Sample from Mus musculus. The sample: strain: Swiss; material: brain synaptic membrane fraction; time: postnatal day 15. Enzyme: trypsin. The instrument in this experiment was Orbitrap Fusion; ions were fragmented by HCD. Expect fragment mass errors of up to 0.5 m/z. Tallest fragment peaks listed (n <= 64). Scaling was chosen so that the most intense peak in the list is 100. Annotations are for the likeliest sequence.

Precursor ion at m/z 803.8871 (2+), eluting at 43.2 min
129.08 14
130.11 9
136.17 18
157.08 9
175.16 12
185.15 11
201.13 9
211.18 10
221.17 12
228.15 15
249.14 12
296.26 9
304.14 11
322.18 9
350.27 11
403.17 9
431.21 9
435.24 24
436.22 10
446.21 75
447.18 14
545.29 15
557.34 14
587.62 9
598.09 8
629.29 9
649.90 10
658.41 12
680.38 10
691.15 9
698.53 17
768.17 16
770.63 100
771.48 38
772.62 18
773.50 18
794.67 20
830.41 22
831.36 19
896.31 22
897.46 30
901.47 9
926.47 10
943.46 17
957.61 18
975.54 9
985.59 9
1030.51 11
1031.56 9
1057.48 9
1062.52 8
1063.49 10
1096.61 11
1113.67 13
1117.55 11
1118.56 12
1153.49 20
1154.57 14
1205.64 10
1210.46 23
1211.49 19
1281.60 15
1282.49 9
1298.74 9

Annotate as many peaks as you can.
y1 175.16; y4 446.21; y5 545.29; y6 658.41; y8 830.41; y9 943.46; y10 1030.51; y11 1117.55; b5 403.17; b12 1062.52; y1-H2O 157.08; y9-NH3 926.47; y4 isotope 447.18

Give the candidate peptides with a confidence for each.
1) SGGNSSSSLGDIVPSSR	secure

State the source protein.
Voltage-dependent L-type calcium channel subunit beta-2 (Cacnb2, Q8CC27), residues 196 to 212.

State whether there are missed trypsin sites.
None present.

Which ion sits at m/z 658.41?
The signal at m/z 658.41 is annotated y6: the last 6 residues (IVPSSR), charge 1+.